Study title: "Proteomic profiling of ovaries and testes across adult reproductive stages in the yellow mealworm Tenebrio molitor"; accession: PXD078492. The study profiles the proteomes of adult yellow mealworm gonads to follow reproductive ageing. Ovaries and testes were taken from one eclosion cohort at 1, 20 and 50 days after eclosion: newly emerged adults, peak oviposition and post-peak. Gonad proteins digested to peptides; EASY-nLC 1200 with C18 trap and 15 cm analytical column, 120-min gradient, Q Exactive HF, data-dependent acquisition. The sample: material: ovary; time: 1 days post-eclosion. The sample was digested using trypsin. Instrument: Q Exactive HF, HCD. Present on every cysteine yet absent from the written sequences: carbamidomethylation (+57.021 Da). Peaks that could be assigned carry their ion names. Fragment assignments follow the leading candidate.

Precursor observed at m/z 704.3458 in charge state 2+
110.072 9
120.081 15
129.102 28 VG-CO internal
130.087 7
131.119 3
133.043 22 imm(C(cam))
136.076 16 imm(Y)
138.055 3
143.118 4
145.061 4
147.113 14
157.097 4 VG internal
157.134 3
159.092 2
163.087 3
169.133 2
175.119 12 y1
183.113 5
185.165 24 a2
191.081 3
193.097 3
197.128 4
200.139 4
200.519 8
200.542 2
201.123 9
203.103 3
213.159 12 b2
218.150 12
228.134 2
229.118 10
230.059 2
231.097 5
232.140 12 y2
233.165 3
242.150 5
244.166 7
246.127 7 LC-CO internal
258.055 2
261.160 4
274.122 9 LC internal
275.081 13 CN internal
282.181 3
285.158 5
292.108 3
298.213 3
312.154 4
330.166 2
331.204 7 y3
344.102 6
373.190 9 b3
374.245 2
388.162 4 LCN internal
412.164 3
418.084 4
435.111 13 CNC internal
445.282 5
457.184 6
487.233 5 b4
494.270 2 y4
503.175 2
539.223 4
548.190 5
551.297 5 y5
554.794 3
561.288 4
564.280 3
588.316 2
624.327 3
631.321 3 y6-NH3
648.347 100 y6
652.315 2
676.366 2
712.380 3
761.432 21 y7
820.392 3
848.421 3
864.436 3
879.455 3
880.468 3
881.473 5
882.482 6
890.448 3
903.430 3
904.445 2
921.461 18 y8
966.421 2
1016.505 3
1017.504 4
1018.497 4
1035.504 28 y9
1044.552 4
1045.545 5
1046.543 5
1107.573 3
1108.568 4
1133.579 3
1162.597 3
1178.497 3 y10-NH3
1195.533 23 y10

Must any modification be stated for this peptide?
Negative.

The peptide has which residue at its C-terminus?
Arginine (R)

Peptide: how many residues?
It has 12 residues.

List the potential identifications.
1) VLCNCLPGYVGR - 99%